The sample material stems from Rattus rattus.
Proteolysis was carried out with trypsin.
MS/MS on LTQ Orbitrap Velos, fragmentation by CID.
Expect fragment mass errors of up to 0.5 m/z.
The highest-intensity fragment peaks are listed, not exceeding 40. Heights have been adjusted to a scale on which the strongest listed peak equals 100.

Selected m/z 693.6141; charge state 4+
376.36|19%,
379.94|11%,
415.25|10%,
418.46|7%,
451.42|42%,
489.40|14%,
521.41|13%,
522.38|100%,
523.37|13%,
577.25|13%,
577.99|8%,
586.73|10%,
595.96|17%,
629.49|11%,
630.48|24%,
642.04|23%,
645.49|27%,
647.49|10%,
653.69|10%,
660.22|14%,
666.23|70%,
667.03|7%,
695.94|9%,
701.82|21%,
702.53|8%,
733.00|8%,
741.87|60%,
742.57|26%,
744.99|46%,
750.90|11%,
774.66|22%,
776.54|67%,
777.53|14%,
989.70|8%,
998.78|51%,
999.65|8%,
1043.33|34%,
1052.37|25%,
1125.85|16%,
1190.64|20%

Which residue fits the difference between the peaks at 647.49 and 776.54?
Gap 129.05: glutamate (E), residue mass 129.04.

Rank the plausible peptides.
* [+304.2054]-AIGTEPDSDVLSEIM[+15.9949]HSFAK[+304.2054] (99%)

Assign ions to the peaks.
- b1+, 376.36
- y1+, 451.42
- b2+, 489.40
- y2+, 522.38
- y2+ isotope, 523.37
- b4-H2O+, 629.49
- y8++, 642.04
- b10++, 645.49
- b4+, 647.49
- y15+++, 666.23
- b11++, 701.82
- y10-H2O++, 733.00
- y10++, 741.87
- b5+, 776.54
- b5+ isotope, 777.53
- y15-H2O++, 989.70
- y15++, 998.78
- b17-H2O++, 1043.33
- b17++, 1052.37
- b18++, 1125.85
- b9+, 1190.64

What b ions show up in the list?
b1, b2, b4, b5, b9, b10, b11, b17 and b18.

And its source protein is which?
Importin 5 (Ipo5, A0ABK0LAL4, Rattus norvegicus), residues 901 to 920.

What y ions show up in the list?
y1, y2, y8, y10 and y15.